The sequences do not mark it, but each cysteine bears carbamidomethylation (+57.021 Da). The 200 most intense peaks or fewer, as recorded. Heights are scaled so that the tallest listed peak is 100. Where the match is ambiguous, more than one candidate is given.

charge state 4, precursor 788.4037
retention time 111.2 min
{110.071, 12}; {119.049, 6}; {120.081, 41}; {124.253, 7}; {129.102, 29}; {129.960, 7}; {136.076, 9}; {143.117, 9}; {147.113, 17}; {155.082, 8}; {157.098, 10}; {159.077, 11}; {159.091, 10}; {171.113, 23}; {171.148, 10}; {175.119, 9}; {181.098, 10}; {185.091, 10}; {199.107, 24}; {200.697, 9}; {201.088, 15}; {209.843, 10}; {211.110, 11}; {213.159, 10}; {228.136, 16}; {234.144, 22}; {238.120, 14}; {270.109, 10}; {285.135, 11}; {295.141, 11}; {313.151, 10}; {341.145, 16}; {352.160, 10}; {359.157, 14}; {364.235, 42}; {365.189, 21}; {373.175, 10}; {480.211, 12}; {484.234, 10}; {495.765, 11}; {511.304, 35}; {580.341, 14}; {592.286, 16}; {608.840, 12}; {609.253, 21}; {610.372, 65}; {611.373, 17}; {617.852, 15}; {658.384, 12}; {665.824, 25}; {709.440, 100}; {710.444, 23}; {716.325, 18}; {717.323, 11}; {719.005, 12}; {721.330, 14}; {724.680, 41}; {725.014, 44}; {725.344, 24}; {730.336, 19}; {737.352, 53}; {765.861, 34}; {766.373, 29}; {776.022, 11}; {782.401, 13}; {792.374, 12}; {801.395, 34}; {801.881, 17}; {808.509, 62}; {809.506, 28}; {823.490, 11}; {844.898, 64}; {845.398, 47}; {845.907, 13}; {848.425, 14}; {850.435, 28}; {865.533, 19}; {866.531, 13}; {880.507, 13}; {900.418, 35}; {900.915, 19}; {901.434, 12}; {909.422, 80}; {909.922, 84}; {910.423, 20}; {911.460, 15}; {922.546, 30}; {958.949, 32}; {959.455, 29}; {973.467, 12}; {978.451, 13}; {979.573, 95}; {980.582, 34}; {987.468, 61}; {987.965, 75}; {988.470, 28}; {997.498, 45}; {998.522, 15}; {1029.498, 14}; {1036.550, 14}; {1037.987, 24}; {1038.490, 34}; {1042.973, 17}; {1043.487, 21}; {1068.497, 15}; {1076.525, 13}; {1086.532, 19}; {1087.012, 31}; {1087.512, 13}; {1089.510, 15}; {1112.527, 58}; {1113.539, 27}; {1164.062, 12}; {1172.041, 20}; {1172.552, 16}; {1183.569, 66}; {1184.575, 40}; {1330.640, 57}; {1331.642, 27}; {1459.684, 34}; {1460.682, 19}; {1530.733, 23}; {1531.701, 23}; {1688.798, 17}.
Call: LLHFVVVGGGPTGVESAAEFADFIKEDMSK (near certain)
Modifications: none; Error: +3.6 ppm; Bond coverage: 27 of 29; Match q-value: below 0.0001; Protein: NADH:ubiquinone reductase (non-electrogenic) (TGME49_288830, S8EWS1); Protein positions: 311-340
Fragment ions: y_1 +K (147.113); y_2 +S (234.144); y_3 +M (365.189); y_4 +D (480.211); y_5 +E (609.253); y_6 +K (737.352); y_7 +I (850.435); y_8 +F (997.498); y_9 +D (1112.527); y_10 +A (1183.569); y_10^2+ (592.286); y_11 +F (1330.640); y_11^2+ (665.824); y_12 +E (1459.684); y_12^2+ (730.336); y_13 +A (1530.733); y_13^2+ (765.861); y_14^2+ +A (801.395); y_15 +S (1688.798); y_15^2+ (844.898); y_16^2+ +E (909.422); y_17^2+ +V (958.949); y_18^2+ +G (987.468); y_19^2+ +T (1037.987); y_20^2+ +P (1086.532); y_20^3+ (724.680); y_23^2+ +GGG (1172.041); b_3 +LLH (364.235); b_4 +F (511.304); b_5 +V (610.372); b_6 +V (709.440); b_7 +V (808.509); b_8 +G (865.533); b_9 +G (922.546); b_10 +G (979.573); b_13^2+ +PTG (617.852); y_1-18 (129.102); y_12-18^2+ (721.330); y_14-18^2+ (792.374); y_16-18^2+ (900.418); y_18-18^2+ (978.451); b_12-18^2+ (580.341); b_13-18^2+ (608.840); b_14-18^2+ (658.384); internal GP (155.082); internal VG (157.098); internal TG (159.077); internal PT-28 (171.113); internal PT-18 (181.098); internal PT (199.107); internal AE (201.088); internal HF (285.135); internal GGPT (313.151); internal ESAA (359.157); internal KED (373.175); Imm-H (110.071); Imm-F (120.081); b_5 isotope (611.373); b_6 isotope (710.444); y_20^3+ isotope (725.014); y_20^3+ 2nd isotope (725.344); b_7 isotope (809.506); y_15^2+ isotope (845.398); y_15^2+ 2nd isotope (845.907); b_8 isotope (866.531); y_16-18^2+ isotope (900.915); y_16^2+ isotope (909.922); y_16^2+ 2nd isotope (910.423); y_17^2+ isotope (959.455); b_10 isotope (980.582); y_18^2+ isotope (987.965); y_18^2+ 2nd isotope (988.470); y_19^2+ isotope (1038.490); y_9 isotope (1113.539); y_23^2+ isotope (1172.552); y_10 isotope (1184.575); y_11 isotope (1331.642); y_12 isotope (1460.682)

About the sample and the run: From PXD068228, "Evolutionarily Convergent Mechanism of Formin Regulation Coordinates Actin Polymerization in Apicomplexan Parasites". The sample was sourced from Toxoplasma gondii ME49. The digesting enzyme was trypsin. Analysis was carried out on Orbitrap Eclipse.